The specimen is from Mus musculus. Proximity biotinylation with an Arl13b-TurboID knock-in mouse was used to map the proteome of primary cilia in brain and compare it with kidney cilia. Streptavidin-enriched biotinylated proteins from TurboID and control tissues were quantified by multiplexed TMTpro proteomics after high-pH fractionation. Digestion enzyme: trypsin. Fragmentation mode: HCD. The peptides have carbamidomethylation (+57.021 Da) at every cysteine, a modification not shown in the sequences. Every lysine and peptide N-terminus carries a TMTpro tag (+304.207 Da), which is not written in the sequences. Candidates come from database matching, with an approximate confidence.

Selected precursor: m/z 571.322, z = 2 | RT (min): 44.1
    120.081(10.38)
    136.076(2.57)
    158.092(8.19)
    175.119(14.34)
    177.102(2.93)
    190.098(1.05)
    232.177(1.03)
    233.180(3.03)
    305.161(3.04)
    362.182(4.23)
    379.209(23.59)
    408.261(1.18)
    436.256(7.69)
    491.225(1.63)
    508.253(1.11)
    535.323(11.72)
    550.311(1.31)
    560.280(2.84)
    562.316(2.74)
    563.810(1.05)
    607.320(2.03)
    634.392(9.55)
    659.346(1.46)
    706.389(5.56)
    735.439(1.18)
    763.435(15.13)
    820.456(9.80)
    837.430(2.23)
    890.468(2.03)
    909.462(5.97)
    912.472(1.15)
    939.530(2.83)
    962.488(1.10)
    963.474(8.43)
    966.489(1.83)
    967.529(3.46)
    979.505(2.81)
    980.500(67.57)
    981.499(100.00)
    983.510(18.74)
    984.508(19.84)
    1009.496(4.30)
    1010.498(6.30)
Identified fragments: {"175.12": "y(1)", "379.21": "y(3)", "508.25": "y(4)", "607.32": "y(5)", "706.39": "y(6)", "436.26": "b(1)", "535.32": "b(2)", "634.39": "b(3)", "763.44": "b(4)", "820.46": "b(5)", "967.53": "b(6)", "158.09": "y(1)-NH3", "305.16": "y(2)-NH3", "362.18": "y(3)-NH3", "491.23": "y(4)-NH3", "408.26": "a(1)", "735.44": "a(4)", "939.53": "a(6)", "562.32": "precursor-H2O^2+", "120.08": "imm F"}
Possible identities:
- MVVEGFR - 0.99
Calculated monoisotopic mass: 1140.6286 Da
Intensity explained: 35%
Cleavages seen: 6 of 6
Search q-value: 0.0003
Protein match: Zinc finger FYVE domain-containing protein 26 (Zfyve26, Q5DU37)
Residues: 1841-1847
Order not fixed by the main ion series: none